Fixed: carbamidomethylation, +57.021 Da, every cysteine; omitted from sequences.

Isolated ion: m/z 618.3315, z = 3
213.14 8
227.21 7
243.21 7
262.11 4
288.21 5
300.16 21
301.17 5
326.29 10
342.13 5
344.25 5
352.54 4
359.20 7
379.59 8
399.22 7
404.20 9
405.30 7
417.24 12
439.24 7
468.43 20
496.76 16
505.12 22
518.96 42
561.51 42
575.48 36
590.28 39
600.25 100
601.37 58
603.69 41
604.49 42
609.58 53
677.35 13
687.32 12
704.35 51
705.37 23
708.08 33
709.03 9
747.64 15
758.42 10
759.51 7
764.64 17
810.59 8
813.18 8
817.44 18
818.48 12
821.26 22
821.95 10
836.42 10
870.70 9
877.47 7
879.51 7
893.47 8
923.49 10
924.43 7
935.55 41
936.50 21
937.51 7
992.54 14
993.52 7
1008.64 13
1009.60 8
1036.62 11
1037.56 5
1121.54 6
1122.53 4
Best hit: FGHLGLAINLINWNDR [90%]
Theoretical neutral mass: 1851.9744 Da
Error: -0.9 ppm
Backbone bonds with an ion: 6 of 15
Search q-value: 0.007
Species: Saccharomyces cerevisiae
Measured neutral mass: 1851.973 Da
Order not shown by the fragments: F1-H3, L4-N9, N14-R16
Labelled peaks:
213.14 8 unassigned
227.21 7 unassigned
243.21 7 unassigned
262.11 4 unassigned
288.21 5 unassigned
300.16 21 unassigned
301.17 5 unassigned
326.29 10 unassigned
342.13 5 b3
344.25 5 unassigned
352.54 4 unassigned
359.20 7 unassigned
379.59 8 unassigned
399.22 7 unassigned
404.20 9 y3
405.30 7 unassigned
417.24 12 unassigned
439.24 7 unassigned
468.43 20 unassigned
496.76 16 unassigned
505.12 22 unassigned
518.96 42 b10^2
561.51 42 unassigned
575.48 36 b11^2
590.28 39 y4
600.25 100 unassigned
601.37 58 unassigned
603.69 41 unassigned
604.49 42 unassigned
609.58 53 unassigned
677.35 13 unassigned
687.32 12 y5-17
704.35 51 y5
705.37 23 y5 iso1
708.08 33 unassigned
709.03 9 unassigned
747.64 15 y13-18^2
758.42 10 unassigned
759.51 7 unassigned
764.64 17 unassigned
810.59 8 unassigned
813.18 8 unassigned
817.44 18 y6
818.48 12 unassigned
821.26 22 unassigned
821.95 10 unassigned
836.42 10 unassigned
870.70 9 unassigned
877.47 7 unassigned
879.51 7 unassigned
893.47 8 unassigned
923.49 10 b9
924.43 7 b9 iso1
935.55 41 unassigned
936.50 21 unassigned
937.51 7 unassigned
992.54 14 unassigned
993.52 7 unassigned
1008.64 13 unassigned
1009.60 8 unassigned
1036.62 11 b10
1037.56 5 b10 iso1
1121.54 6 unassigned
1122.53 4 unassigned

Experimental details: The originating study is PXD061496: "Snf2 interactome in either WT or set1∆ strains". The sample originates from Saccharomyces cerevisiae. The sample: material: Snf2-GFP affinity purification; extract: GFP nanobody pull-down, in-gel trypsin digest. Protein digestion was performed with trypsin. Analysis was carried out on Orbitrap Fusion. Low-resolution MS/MS; allow 0.5 m/z on fragment masses.